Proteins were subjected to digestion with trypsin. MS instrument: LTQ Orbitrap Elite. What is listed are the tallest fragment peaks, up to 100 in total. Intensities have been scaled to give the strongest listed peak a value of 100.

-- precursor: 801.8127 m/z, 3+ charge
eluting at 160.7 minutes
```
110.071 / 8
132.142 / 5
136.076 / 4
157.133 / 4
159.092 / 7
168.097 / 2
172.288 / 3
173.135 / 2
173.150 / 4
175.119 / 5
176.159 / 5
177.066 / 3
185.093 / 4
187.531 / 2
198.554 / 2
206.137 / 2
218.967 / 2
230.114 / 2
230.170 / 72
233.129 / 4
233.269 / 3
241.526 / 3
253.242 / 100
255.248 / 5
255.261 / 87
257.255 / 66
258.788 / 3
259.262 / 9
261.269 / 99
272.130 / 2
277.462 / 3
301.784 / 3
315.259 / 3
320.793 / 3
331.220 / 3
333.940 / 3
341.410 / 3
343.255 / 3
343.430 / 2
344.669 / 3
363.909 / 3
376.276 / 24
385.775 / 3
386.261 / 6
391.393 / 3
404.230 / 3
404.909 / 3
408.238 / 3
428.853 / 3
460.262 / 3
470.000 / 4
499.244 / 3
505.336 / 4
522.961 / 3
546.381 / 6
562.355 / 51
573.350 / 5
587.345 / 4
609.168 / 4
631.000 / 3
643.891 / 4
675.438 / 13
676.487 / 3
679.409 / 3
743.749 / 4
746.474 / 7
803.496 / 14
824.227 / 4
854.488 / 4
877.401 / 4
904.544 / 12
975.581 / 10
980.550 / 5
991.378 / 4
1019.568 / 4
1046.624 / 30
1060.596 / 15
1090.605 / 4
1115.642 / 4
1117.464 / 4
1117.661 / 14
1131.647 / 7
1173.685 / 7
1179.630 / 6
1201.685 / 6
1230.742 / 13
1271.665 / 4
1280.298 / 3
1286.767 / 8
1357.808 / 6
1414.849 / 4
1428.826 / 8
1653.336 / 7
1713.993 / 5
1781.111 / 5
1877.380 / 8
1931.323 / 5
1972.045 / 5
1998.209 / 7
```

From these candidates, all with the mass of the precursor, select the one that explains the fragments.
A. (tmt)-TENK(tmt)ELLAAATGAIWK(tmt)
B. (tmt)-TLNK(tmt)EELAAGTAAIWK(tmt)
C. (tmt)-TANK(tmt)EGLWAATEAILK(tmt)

Best fit: A

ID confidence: very strong, 99%
Identified fragments: 159.092 -> immonium W | 230.114 -> internal ATG | 230.170 -> cleaved tag | 331.220 -> b1 | 376.276 -> y1 | 460.262 -> b2 | 562.355 -> y2 | 587.345 -> b6++ | 643.891 -> b7++ | 675.438 -> y3 | 679.409 -> b8++ | 746.474 -> y4 | 803.496 -> y5 | 904.544 -> y6 | 975.581 -> y7 | 1046.624 -> y8 | 1060.596 -> b5 | 1117.661 -> y9 | 1173.685 -> b6 | 1230.742 -> y10 | 1286.767 -> b7 | 1357.808 -> b8 | 1428.826 -> b9